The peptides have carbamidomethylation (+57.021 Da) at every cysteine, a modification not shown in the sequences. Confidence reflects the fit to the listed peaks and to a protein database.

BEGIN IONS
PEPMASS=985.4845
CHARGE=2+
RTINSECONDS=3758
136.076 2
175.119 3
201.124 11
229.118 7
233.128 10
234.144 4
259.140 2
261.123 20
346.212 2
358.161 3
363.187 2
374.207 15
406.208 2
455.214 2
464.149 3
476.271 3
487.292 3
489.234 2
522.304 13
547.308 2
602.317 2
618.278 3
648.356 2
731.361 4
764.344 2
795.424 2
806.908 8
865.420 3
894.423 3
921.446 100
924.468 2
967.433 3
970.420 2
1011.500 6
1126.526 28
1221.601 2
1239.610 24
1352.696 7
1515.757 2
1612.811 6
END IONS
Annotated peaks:
- y2, 234.14
- y3, 363.19
- y4, 476.27
- y5, 547.31
- y6, 648.36
- y7, 795.42
- y8, 924.47
- y9, 1011.50
- y10, 1126.53
- y11, 1239.61
- y12, 1352.70
- y13, 1515.76
- y14, 1612.81
- y14++, 806.91
- b2, 229.12
- b3, 358.16
- b4, 455.21
- b5, 618.28
- b6, 731.36
- y11-H2O, 1221.60
- a2, 201.12
- internal PY-CO, 233.13
- internal PY, 261.12
- internal PYI, 374.21
- internal PYII, 487.29
- internal PYIIN(deam), 602.32
- immonium Y, 136.08
Plausible peptides:
1. DLEPYIIN(deam)SEFTALESK, 0.99
Calculated monoisotopic mass: 1968.9568 Da; Mass error: -1.2 ppm; Cleavages seen: 14 of 16; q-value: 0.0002; Protein: Phycobiliprotein ApcE (apcE, Q55544); Location: 750-766; Species: Synechocystis sp.; Measured neutral mass: 1968.954 Da; Stretches of unproven order: D1-L2, S16-K17

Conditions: Derived from Synechocystis sp. PCC 6803 substr. GT-I. Experimental condition: strain: PCC 6803 substrain GT-I; material: cells; medium: BG-11; setting: turbidostat photobioreactor, artificial day-night light regime, 7% CO2. Enzymatic digestion was performed using trypsin. Data were collected with HCD fragmentation on Q Exactive HF.